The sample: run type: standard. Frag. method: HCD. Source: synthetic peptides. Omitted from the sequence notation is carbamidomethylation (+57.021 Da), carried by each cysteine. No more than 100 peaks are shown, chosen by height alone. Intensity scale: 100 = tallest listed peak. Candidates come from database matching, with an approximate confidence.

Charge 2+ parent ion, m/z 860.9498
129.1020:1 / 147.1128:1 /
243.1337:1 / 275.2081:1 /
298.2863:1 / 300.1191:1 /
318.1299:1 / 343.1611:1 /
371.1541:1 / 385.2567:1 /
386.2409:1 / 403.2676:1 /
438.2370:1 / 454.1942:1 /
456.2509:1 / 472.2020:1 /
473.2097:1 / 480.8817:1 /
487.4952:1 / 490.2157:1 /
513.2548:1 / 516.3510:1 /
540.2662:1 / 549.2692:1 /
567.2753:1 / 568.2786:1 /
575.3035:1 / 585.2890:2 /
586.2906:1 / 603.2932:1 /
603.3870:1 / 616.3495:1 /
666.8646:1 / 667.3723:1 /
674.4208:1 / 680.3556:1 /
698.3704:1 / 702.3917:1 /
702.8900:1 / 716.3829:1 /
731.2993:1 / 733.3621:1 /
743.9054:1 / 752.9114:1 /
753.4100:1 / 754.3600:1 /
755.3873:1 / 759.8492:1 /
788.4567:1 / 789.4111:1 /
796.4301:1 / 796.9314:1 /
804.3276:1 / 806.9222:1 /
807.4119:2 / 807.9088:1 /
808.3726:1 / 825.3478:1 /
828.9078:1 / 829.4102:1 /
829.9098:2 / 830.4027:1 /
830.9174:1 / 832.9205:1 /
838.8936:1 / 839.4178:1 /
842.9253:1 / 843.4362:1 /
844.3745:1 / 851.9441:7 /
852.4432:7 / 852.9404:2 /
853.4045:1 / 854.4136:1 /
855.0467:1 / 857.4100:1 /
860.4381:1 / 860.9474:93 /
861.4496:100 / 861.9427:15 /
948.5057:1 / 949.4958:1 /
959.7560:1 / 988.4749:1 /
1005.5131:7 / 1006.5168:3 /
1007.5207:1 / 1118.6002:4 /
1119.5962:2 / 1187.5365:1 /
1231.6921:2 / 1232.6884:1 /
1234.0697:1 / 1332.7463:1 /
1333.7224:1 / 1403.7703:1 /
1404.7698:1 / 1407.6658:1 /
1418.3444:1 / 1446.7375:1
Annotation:
147.11 y1 +K
275.21 y2 +K
403.27 y3 +Q
516.35 y4 +I
603.39 y5 +S
674.42 y6 +A
788.46 y7 +N
948.51 y8 +C
1005.51 y9 +G
1118.60 y10 +L
1231.69 y11 +L
616.35 y11^2
1332.75 y12 +T
666.86 y12^2
1403.77 y13 +A
702.39 y13^2
752.91 y14^2 +T
796.43 y15^2 +S
318.13 b3 +EST
490.22 b5 +AT
603.29 b6 +L
716.38 b7 +L
129.10 y1-H2O
385.26 y3-H2O
386.24 y3-NH3
743.91 y14-H2O^2
300.12 b3-H2O
371.15 b4-H2O
472.20 b5-H2O
585.29 b6-H2O
698.37 b7-H2O
755.39 b8-H2O
1187.54 b12-H2O
575.30 a6
851.94 precursor-H2O^2
860.95 precursor^2
473.21 b5-H2O iso1
586.29 b6-H2O iso1
667.37 y12^2 iso1
702.89 y13^2 iso1
753.41 y14^2 iso1
796.93 y15^2 iso1
852.44 precursor-H2O^2 iso1
852.94 precursor-H2O^2 iso2
861.45 precursor^2 iso1
1006.52 y9 iso1
1007.52 y9 iso2
1119.60 y10 iso1
1232.69 y11 iso1
1404.77 y13 iso1
Suggested sequence: ESTATLLGCNASIQKK
Confidence: high
Modifications: only the fixed ones; Error: +1.5 ppm; Explained intensity: 87%; Cleavages seen: 15 of 15; Residues the ladder does not order: none